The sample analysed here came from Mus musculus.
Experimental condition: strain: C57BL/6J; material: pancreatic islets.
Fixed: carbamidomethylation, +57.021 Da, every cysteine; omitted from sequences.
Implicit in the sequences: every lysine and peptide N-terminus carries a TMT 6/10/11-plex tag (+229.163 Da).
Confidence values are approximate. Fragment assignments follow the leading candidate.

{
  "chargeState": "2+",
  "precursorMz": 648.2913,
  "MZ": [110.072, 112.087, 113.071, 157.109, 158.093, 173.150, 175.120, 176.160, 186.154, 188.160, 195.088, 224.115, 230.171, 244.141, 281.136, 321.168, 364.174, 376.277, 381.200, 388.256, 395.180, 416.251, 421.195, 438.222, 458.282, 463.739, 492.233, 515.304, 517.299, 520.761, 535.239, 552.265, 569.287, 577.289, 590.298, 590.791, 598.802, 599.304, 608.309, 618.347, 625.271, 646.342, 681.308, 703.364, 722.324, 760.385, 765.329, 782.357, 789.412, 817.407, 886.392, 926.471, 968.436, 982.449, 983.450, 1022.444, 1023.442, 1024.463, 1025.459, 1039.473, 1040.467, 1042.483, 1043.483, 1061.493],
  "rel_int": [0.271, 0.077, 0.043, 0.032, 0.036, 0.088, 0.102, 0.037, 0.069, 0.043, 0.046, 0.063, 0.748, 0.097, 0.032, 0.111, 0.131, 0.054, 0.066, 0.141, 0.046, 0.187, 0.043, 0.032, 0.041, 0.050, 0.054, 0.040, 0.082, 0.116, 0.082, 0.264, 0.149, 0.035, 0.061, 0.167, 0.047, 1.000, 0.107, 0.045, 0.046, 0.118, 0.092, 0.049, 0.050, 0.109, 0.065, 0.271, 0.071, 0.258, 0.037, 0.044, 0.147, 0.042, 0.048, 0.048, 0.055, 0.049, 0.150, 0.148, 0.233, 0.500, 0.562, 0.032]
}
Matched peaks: 110.072: immonium H, 112.087: immonium R-NH3, 157.109: y(1)-H2O, 158.093: y(1)-NH3, 175.120: y(1), 230.171: intact tag, 244.141: y(2)-H3PO4, 381.200: y(3)-H3PO4, 388.256: a(1), 416.251: b(1), 438.222: y(4)-H3PO4, 517.299: b(2), 552.265: y(6)-H3PO4, 599.304: p-H3PO4^2, 618.347: a(3), 646.342: b(3), 681.308: y(7)-H3PO4, 703.364: b(4), 760.385: b(5), 782.357: y(8)-H3PO4, 789.412: a(6), 817.407: b(6)
Sequence: WTEGGGHS[+79.9663]R
Certainty: 99%
PTMs: phosphorylation on S8 | Elemental formula: C49[13C]4H80N16[15N]O19P | Calculated mass: 1294.5659 Da | Error: +1.7 ppm | Matched intensity: 51% | Bonds covered: 7 of 8 | Taxon: Mus musculus | Stretches of unproven order: H7-S8